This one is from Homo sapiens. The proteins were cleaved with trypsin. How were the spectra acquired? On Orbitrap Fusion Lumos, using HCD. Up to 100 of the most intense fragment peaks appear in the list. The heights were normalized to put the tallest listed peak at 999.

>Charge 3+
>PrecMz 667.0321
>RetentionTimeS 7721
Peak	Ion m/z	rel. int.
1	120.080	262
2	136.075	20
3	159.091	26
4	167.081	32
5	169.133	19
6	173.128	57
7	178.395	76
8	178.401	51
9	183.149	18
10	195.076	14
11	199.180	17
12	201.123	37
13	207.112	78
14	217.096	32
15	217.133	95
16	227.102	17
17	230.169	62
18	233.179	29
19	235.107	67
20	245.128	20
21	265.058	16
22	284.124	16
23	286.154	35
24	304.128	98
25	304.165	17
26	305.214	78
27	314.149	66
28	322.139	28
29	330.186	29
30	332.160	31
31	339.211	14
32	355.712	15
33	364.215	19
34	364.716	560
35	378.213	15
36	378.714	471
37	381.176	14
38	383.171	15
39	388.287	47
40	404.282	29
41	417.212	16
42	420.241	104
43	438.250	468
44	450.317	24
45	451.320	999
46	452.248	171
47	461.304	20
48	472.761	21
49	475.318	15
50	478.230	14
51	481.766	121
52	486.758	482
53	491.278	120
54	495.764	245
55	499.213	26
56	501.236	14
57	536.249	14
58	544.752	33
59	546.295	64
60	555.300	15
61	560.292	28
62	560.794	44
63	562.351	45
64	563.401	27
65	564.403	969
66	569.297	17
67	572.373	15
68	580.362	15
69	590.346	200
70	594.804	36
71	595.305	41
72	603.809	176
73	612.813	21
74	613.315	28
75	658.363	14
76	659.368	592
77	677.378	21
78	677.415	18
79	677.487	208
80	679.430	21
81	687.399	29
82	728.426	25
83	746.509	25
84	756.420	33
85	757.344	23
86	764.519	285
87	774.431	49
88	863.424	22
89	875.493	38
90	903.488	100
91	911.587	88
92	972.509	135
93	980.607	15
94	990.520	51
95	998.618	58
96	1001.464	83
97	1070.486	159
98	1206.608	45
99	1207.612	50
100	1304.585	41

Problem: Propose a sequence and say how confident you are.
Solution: (tmtpro)-DAVS(ph)PFSFSLLK(tmtpro) (secure)

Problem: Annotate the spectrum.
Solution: 120.080 immonium F; 173.128 internal SL-28; 201.123 internal SL; 207.112 internal FS-28; 217.096 internal FS-18; 217.133 internal PF-28; 235.107 internal FS; 245.128 internal PF; 265.058 internal S(ph)P; 304.128 internal SFS-18; 305.214 tag ion; 314.149 internal PFS-18; 322.139 internal SFS; 332.160 internal PFS; 420.241 b(1); 451.320 y(1); 491.278 b(2); 562.351 a(3); 564.403 y(2); 590.346 b(3); 659.368 b(4)-98; 677.487 y(3); 746.509 y(4)-18; 756.420 b(5)-98; 757.344 b(4); 764.519 y(4); 903.488 b(6)-98; 911.587 y(5); 980.607 y(6)-18; 990.520 b(7)-98; 998.618 y(6); 1001.464 b(6); 1070.486 b(7)-18; 1304.585 b(9)-18

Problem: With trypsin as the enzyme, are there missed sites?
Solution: The peptide contains none.